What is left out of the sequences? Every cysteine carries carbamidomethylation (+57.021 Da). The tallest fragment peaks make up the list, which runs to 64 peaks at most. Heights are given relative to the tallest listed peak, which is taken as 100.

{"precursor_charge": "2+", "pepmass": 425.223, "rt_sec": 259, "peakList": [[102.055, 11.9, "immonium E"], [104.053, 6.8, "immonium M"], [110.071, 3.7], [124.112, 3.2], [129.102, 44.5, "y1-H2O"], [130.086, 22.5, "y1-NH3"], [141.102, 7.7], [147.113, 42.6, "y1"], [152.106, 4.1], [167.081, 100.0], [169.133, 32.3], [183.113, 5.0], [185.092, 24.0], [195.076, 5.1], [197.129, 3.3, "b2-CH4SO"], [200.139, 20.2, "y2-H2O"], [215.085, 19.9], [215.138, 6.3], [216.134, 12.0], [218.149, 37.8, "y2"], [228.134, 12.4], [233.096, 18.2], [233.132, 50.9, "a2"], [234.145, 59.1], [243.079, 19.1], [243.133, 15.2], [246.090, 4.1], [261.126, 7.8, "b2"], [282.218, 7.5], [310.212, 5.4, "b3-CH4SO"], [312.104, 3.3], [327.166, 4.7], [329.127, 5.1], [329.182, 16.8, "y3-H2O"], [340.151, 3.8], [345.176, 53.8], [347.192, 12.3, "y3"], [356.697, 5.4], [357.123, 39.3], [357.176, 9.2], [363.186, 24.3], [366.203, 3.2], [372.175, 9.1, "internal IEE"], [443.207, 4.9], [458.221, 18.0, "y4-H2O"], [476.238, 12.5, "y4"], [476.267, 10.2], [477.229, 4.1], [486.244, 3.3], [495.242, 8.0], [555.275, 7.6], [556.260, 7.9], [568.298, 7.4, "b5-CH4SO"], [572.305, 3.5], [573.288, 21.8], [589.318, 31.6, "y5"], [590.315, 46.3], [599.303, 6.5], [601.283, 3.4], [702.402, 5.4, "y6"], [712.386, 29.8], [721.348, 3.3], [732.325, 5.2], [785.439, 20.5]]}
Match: M[+15.9949]IIEEAK
How sure: toss-up, 50%
Other candidates: M[+15.9949]LLEEAK - toss-up, 50%
I/L variants: identical fragment masses.
Precursor neutral mass: 848.431 Da

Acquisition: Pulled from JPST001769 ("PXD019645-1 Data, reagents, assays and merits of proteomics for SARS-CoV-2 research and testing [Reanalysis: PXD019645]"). Enzymatic digestion was performed using trypsin. Recorded on Orbitrap Fusion Lumos.